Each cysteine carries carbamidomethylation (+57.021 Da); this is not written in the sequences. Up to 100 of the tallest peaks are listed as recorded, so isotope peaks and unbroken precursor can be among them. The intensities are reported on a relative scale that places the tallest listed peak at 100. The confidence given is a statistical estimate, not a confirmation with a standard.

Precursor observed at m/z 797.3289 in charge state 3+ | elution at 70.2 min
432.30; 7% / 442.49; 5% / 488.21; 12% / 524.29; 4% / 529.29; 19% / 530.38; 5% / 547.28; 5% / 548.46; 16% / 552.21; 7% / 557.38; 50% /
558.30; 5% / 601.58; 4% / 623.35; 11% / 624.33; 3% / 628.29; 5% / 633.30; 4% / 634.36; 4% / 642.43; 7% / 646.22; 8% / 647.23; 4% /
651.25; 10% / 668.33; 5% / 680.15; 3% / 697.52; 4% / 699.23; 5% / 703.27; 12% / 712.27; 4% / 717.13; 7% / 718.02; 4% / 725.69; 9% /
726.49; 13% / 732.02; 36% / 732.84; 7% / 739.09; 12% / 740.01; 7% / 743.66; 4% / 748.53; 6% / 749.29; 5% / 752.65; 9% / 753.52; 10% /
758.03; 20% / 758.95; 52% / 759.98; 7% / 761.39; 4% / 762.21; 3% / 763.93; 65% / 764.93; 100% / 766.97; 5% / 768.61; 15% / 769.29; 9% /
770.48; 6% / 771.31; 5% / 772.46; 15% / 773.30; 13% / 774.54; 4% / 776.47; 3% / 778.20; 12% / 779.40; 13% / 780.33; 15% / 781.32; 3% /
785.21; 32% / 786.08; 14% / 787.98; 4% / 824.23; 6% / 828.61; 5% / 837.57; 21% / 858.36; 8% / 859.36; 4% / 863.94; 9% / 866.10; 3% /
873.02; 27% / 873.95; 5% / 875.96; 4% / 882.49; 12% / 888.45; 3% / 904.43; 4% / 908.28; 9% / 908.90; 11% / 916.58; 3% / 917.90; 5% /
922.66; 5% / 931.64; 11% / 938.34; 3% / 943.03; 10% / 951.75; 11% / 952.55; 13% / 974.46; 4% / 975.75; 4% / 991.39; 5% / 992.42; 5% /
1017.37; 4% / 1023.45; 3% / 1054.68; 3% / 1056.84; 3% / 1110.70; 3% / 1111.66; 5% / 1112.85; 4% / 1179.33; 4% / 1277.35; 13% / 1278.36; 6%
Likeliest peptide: SDDGLSAAS(ph)S(ph)PEPGTSELPGDLK
Confidence in the match: 95%
Molecular formula: C92H150N24O46P2 | Theoretical neutral mass: 2388.9611 Da | Bonds covered: 9 of 22 | Source protein: B-cell lymphoma/leukemia 11B (Bcl11b, Q99PV8) | Residues: 487-509 | Order taken from the database: S1-L5, S9-E12, P13-T15, S16-E17, G20-K23
Peak identities: {"432.30": "y4", "488.21": "b5", "529.29": "y5", "530.38": "y5+i", "548.46": "y11-H2O(2+)", "557.38": "y11(2+)", "628.29": "b7-H2O", "642.43": "y6", "646.22": "b7", "647.23": "b7+i", "758.03": "b15-H2O(2+)", "764.93": "precursor-H3PO4(3+)", "837.57": "y15(2+)", "858.36": "y8", "873.02": "y16(2+)", "882.49": "b18-H3PO4(2+)", "908.28": "y17(2+)", "931.64": "b18(2+)", "943.03": "y18-H2O(2+)", "951.75": "y18(2+)", "1179.33": "b12-H3PO4", "1277.35": "b12", "1278.36": "b12+i"}

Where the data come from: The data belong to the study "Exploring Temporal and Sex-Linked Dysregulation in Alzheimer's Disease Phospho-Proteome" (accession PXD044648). Sample: Mus musculus. Sample conditions: material: hippocampus; time: 9 months of age; extract: TiO2-enriched phosphopeptides. Enzymatic digestion was performed using trypsin. Setup: LTQ Orbitrap Elite, CID. Low-resolution MS/MS; allow 0.5 m/z on fragment masses.